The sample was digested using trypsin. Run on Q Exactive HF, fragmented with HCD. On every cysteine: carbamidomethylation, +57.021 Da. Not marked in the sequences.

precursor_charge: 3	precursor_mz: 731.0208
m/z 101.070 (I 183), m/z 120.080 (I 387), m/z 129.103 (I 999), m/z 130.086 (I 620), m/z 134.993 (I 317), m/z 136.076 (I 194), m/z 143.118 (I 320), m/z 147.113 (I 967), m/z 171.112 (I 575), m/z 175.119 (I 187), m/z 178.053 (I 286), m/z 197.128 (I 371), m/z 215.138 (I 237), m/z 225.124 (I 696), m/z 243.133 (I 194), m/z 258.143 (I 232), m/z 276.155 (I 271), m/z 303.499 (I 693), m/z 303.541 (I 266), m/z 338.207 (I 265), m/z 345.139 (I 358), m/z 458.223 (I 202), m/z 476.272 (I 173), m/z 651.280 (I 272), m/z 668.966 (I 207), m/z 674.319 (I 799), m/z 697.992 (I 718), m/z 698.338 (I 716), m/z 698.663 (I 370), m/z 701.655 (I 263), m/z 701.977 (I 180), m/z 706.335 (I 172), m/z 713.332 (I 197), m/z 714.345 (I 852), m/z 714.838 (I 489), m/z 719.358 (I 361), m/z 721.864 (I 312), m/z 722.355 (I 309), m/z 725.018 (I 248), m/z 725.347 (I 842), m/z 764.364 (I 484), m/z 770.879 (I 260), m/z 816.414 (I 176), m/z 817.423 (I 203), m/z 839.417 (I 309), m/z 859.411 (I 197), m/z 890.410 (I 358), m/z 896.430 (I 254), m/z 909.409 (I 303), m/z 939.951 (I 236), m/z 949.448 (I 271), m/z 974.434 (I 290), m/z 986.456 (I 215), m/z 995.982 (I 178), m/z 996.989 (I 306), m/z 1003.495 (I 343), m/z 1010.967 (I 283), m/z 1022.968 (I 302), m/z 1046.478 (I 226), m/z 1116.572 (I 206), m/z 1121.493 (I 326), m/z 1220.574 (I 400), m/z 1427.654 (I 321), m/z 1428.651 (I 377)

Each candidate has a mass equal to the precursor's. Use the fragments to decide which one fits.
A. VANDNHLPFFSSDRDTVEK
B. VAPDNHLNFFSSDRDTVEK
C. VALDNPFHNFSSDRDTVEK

Option A. b and y ions matched in the spectrum: 15 for A, 8 for B and 8 for C.

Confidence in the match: high
Peak labels: 147.113 (y1); 276.155 (y2); 476.272 (y4); 949.448 (y8); 1427.654 (y12); 714.345 (y12 2+); 770.879 (y13 2+); 839.417 (y14 2+); 896.430 (y15 2+); 1010.967 (y17 2+); 1046.478 (y18 2+); 697.992 (y18 3+); 171.112 (b2); 651.280 (b6); 764.364 (b7); 1022.968 (b18 2+); 129.103 (y1-H2O); 130.086 (y1-NH3); 258.143 (y2-H2O); 143.118 (a2); 725.018 (precursor-H2O 3+); 725.347 (precursor-NH3 3+); 120.080 (imm. F); 1428.651 (y12 isotope)